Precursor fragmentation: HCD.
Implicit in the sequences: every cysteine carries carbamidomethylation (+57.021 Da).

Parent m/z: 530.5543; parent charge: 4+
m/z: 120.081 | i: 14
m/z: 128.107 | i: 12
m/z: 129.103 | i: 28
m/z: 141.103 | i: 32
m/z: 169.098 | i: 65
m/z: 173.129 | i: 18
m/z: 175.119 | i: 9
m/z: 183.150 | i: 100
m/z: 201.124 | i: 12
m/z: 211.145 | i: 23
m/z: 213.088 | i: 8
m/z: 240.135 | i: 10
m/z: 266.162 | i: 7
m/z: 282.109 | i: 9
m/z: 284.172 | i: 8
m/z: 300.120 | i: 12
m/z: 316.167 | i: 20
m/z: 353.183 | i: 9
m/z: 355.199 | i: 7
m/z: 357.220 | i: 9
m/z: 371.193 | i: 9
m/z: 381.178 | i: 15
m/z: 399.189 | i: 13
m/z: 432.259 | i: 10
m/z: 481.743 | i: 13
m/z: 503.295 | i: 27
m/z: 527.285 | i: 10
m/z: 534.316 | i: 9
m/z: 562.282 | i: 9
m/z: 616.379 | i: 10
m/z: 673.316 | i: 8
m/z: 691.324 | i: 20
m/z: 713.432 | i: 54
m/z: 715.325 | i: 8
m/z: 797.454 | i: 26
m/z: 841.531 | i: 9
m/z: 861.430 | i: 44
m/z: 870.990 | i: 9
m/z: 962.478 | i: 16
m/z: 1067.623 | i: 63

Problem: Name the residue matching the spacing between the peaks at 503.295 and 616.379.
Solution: A difference of 113.084 is observed; it matches leucine or isoleucine (L/I), residue mass 113.084.

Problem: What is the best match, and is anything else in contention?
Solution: PIPAFPDSVKPEKPLAASVR
Assignment confidence: 99%
Next best: none

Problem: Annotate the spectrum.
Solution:
183.150 → a2
169.098 → internal PA
1067.623 → y10
713.432 → y7
141.103 → internal PA-CO
503.295 → y5
797.454 → y15++
211.145 → b2
316.167 → internal PAF
120.081 → immonium F
399.189 → internal PDSV
300.120 → internal PDS
527.285 → internal PDSVK
616.379 → y6
432.259 → y4
175.119 → y1
841.531 → y8
357.220 → y7++
870.990 → y16++
534.316 → y10++
282.109 → internal PDS-H2O
213.088 → internal PD
355.199 → internal KPE

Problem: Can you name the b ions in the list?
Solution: b2.

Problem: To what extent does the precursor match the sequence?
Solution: +2.1 ppm, based on a calculated m/z of 530.5532.